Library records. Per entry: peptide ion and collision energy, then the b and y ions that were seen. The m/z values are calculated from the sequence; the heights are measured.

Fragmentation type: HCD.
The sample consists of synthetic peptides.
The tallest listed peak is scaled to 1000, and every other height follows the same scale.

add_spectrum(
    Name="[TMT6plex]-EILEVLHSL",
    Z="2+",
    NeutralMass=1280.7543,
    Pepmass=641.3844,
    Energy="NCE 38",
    mzs=[110.071,132.102,219.134,356.193,359.213,469.277,472.297,532.321,575.837,585.381,714.424,813.492,926.576],
    intensities=[1000,10,40,250,100,30,140,100,120,160,810,870,570],
    ion=["imm(H)","y1","y2","y3","b1","y4","b2","b7²⁺","b8²⁺","b3","b4","b5","b6"]
)

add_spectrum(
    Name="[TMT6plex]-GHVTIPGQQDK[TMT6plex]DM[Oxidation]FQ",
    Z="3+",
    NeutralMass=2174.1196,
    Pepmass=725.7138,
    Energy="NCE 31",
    mzs=[147.076,262.163,287.192,294.145,312.687,369.229,417.755,424.251,441.180,446.266,510.295,523.319,556.207,574.325,578.779,624.367,631.838,642.808,671.319,719.845,737.451,776.387,810.467,867.981,891.525,913.465,941.498,1015.032,1019.584,1028.492,1156.551,1262.669,1284.609,1341.631,1438.683],
    intensities=[180,60,10,190,430,100,30,190,40,30,30,220,10,20,20,740,10,30,40,860,1000,30,100,140,60,80,80,40,40,130,80,20,20,50,120],
    ion=["y1","b3²⁺","b1","y2","b4²⁺","b5²⁺","b6²⁺","b2","y3","b7²⁺","b8²⁺","b3","y4","b9²⁺","y7²⁺","b4","b10²⁺","y8²⁺","y9²⁺","y10²⁺","b5","y11²⁺","b11²⁺","b12²⁺","b7","y5","b13²⁺","b14²⁺","b8","y6","y7","b10","y8","y9","y10"]
)

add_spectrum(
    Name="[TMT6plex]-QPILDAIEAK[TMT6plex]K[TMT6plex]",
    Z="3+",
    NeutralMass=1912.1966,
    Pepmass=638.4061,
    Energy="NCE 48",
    mzs=[358.229,367.270,376.276,402.789,455.282,467.310,523.852,559.371,568.366,616.884,673.426,681.450,733.534,778.495,796.477,804.571,867.514,933.613,1046.697,1117.734,1180.677,1232.761],
    intensities=[1000,20,360,90,110,30,20,80,120,20,30,30,40,50,130,50,40,50,20,20,10,20],
    ion=["b1","y2²⁺","y1","y3²⁺","b2","y4²⁺","y5²⁺","y6²⁺","b3","y7²⁺","y8²⁺","b4","y2","y10²⁺","b5","y3","b6","y4","y5","y6","b9","y7"]
)

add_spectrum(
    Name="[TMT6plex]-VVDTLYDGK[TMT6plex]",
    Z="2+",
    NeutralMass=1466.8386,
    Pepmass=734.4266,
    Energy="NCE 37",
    mzs=[329.239,376.276,428.307,433.297,543.334,548.324,644.382,711.387,757.466,824.472,920.529,925.519,1035.556,1040.546,1092.578,1139.615],
    intensities=[570,100,230,1000,680,210,290,250,200,120,90,250,280,140,20,180],
    ion=["b1","y1","b2","y2","b3","y3","b4","y4","b5","y5","b6","y6","b7","y7","b8","y8"]
)

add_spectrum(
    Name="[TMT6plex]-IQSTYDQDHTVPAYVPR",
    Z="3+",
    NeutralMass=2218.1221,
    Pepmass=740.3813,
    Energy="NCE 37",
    mzs=[175.119,272.172,343.254,351.700,371.240,471.313,520.288,534.303,558.345,605.341,659.317,659.393,702.393,709.841,759.375,801.462,822.456,902.509,937.483,1039.568,1065.541,1154.595,1180.568],
    intensities=[80,220,170,20,50,160,20,50,90,60,90,140,1000,100,20,240,80,220,230,50,50,20,210],
    ion=["y1","y2","b1","y6²⁺","y3","b2","y9²⁺","y4","b3","y5","b9²⁺","b4","y6","b10²⁺","b11²⁺","y7","b5","y8","b6","y9","b7","y10","b8"]
)

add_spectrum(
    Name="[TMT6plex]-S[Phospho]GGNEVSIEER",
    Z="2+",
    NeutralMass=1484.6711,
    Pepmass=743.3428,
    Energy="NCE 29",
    mzs=[175.119,304.162,397.169,433.204,511.211,546.288,625.254,633.320,732.389,754.297,853.365,975.474,1032.496,1089.517,1182.524],
    intensities=[740,1000,460,180,70,80,80,270,270,250,230,50,100,430,190],
    ion=["y1","y2","b1","y3","b3","y4","b4","y5","y6","b5","b6","y8","y9","y10","b9"]
)

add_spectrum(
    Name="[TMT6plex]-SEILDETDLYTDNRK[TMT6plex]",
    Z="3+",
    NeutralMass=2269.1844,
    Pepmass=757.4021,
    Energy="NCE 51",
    mzs=[317.202,323.714,376.276,446.245,559.329,646.420,672.413,761.447,787.440,862.494,916.482,1017.530,1132.557],
    intensities=[360,80,330,1000,450,110,150,10,340,10,50,10,50],
    ion=["b1","y3²⁺","y1","b2","b3","y3","b4","y4","b5","y5","b6","b7","b8"]
)

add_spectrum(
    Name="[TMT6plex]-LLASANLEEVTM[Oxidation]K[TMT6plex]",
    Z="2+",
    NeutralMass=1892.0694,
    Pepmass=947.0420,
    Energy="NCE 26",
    mzs=[343.254,376.276,456.338,523.311,527.375,614.407,624.359,685.445,723.427,775.919,799.488,852.470,912.572,981.512,1041.614,1094.596,1170.657,1208.639,1269.725,1279.677,1366.708,1370.773,1437.746,1517.808,1550.830],
    intensities=[750,340,570,140,1000,280,310,310,190,40,230,190,320,270,240,130,240,220,280,150,570,130,310,90,430],
    ion=["b1","y1","b2","y2","b3","b4","y3","b5","y4","y12²⁺","b6","y5","b7","y6","b8","y7","b9","y8","b10","y9","y10","b11","y11","b12","y12"]
)

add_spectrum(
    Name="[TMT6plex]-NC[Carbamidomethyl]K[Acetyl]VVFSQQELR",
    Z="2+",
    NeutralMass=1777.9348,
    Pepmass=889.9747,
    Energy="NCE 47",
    mzs=[175.119,288.203,344.213,417.246,504.244,545.304,673.363,674.349,760.395,773.418,872.486,907.463,1006.532,1019.555,1105.600],
    intensities=[1000,680,610,90,510,80,100,990,90,650,270,70,40,30,50],
    ion=["y1","y2","b1","y3","b2","y4","y5","b3","y6","b4","b5","y7","y8","b6","y9"]
)

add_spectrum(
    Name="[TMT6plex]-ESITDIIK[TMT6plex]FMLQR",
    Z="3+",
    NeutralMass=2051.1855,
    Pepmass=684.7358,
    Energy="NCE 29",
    mzs=[175.119,303.178,359.213,416.262,446.245,526.318,547.302,559.329,582.860,639.402,660.377,679.918,694.370,696.915,747.439,753.453,775.404,803.981,818.973,847.497,875.515,888.488,939.544,1001.572,1051.628],
    intensities=[180,20,90,20,30,40,20,40,40,1000,30,240,50,30,60,140,530,40,200,160,180,50,290,20,30],
    ion=["y1","y2","b1","y3","b2","y6²⁺","y4","b3","y7²⁺","y8²⁺","b4","b8²⁺","y5","y9²⁺","y10²⁺","b9²⁺","b5","y11²⁺","b10²⁺","y12²⁺","b11²⁺","b6","b12²⁺","b7","y6"]
)

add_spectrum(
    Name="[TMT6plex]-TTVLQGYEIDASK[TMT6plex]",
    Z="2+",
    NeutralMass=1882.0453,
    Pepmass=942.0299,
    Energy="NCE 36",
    mzs=[331.218,376.276,432.266,463.308,531.334,534.345,644.418,649.372,762.456,772.477,829.498,891.498,992.561,1054.562,1111.583,1121.604,1234.688,1239.642,1349.715,1352.726,1420.752,1451.794,1507.784,1552.842],
    intensities=[400,400,770,360,890,1000,570,320,210,340,190,150,100,80,250,150,40,90,120,110,30,30,10,30],
    ion=["b1","y1","b2","y2","b3","y3","b4","y4","y5","b5","b6","y6","b7","y7","y8","b8","b9","y9","b10","y10","b11","y11","b12","y12"]
)

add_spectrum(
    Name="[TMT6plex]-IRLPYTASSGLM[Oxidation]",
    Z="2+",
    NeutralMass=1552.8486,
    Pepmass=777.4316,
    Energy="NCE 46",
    mzs=[166.053,279.137,336.159,343.254,423.191,487.305,499.355,522.824,566.340,609.856,612.439,638.367,709.492,872.556,973.603,1044.640,1131.672,1218.704,1275.726],
    intensities=[1000,170,30,320,10,250,360,190,170,70,70,50,20,80,80,40,30,30,30],
    ion=["y1","y2","y3","b1","y4","b6²⁺","b2","b7²⁺","b8²⁺","b9²⁺","b3","b10²⁺","b4","b5","b6","b7","b8","b9","b10"]
)

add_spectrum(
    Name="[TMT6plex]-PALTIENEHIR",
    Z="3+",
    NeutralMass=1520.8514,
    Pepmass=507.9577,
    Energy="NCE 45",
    mzs=[175.119,213.135,288.203,327.223,398.260,425.262,511.344,554.305,612.392,668.347,725.476,797.390,854.518,910.474,1011.522],
    intensities=[350,40,170,20,1000,240,710,80,430,170,30,170,20,40,10],
    ion=["y1","y3²⁺","y2","b1","b2","y3","b3","y4","b4","y5","b5","y6","b6","y7","y8"]
)